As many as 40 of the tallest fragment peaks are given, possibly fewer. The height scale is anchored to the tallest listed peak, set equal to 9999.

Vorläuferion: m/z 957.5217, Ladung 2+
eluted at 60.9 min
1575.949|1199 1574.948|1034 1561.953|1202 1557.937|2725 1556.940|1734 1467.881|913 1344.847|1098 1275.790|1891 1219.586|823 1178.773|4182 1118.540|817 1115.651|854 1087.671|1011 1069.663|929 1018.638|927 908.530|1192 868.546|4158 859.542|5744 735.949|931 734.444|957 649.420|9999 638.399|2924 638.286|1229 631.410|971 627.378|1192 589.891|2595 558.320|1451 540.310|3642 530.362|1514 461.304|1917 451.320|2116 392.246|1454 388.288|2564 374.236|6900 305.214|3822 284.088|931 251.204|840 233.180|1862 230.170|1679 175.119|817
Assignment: (+304.21)-S(+79.97)PS(+79.97)PK(+304.21)PTK(+304.21)
Match confidence: very strong, 99%
Alternative assignments: none
Modified residues: a TMTpro tag on the N-terminus, phosphorylation on S1, phosphorylation on S3, a TMTpro tag on K5 and a TMTpro tag on K8
Error: +2.2 ppm
Cleavages seen: 3 of 7
Species: Homo sapiens
Observed mass: 1913.029 Da
Assignments:
1575.949|1199 [n/a] 1574.948|1034 [n/a] 1561.953|1202 [n/a] 1557.937|2725 [n/a] 1556.940|1734 [n/a] 1467.881|913 [n/a] 1344.847|1098 [y7-H3PO4] 1275.790|1891 [n/a] 1219.586|823 [n/a] 1178.773|4182 [y5] 1118.540|817 [n/a] 1115.651|854 [n/a] 1087.671|1011 [n/a] 1069.663|929 [n/a] 1018.638|927 [n/a] 908.530|1192 [precursor-H3PO4 2+] 868.546|4158 [n/a] 859.542|5744 [n/a] 735.949|931 [n/a] 734.444|957 [n/a] 649.420|9999 [y3] 638.399|2924 [n/a] 638.286|1229 [b3-H3PO4] 631.410|971 [y3-H2O] 627.378|1192 [n/a] 589.891|2595 [y5 2+] 558.320|1451 [n/a] 540.310|3642 [n/a] 530.362|1514 [n/a] 461.304|1917 [n/a] 451.320|2116 [y1] 392.246|1454 [n/a] 388.288|2564 [n/a] 374.236|6900 [n/a] 305.214|3822 [cleaved tag] 284.088|931 [n/a] 251.204|840 [n/a] 233.180|1862 [n/a] 230.170|1679 [n/a] 175.119|817 [n/a]

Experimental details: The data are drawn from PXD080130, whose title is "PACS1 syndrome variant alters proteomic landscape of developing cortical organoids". The sample material stems from Homo sapiens. Organoids were sonicated and digested with trypsin on S-Traps, then labelled in five TMTpro 16-plexes with a pooled reference channel. Peptides were split for high-pH reverse-phase fractionation (8 fractions) and Fe-NTA phosphopeptide enrichment (5 fractions), then analysed on an Orbitrap Fusion Lumos. Sample details: material: cortical organoids. Proteolysis was carried out with trypsin. Instrument: Orbitrap Fusion Lumos, HCD.